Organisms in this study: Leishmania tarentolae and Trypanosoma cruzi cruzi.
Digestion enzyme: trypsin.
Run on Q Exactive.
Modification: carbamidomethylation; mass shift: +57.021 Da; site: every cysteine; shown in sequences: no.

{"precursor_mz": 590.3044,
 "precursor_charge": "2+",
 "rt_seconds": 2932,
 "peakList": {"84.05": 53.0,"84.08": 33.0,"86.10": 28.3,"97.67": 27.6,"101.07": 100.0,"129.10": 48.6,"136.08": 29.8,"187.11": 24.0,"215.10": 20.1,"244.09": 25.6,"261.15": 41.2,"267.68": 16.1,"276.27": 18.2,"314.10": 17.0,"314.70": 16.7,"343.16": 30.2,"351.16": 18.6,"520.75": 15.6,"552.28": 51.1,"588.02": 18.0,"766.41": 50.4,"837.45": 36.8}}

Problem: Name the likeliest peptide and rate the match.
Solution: VDQATIYQNK 99%

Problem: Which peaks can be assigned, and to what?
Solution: 261.15 (y(2)+), 552.28 (y(4)+), 766.41 (y(6)+), 837.45 (y(7)+), 215.10 (b(2)+), 343.16 (b(3)+), 129.10 (y(1)-H2O+), 187.11 (a(2)+), 244.09 (internal-DQ), 84.05 (Imm-Q-NH3), 84.08 (Imm-K-NH3), 86.10 (Imm-L/I), 101.07 (Imm-Q), 136.08 (Imm-Y)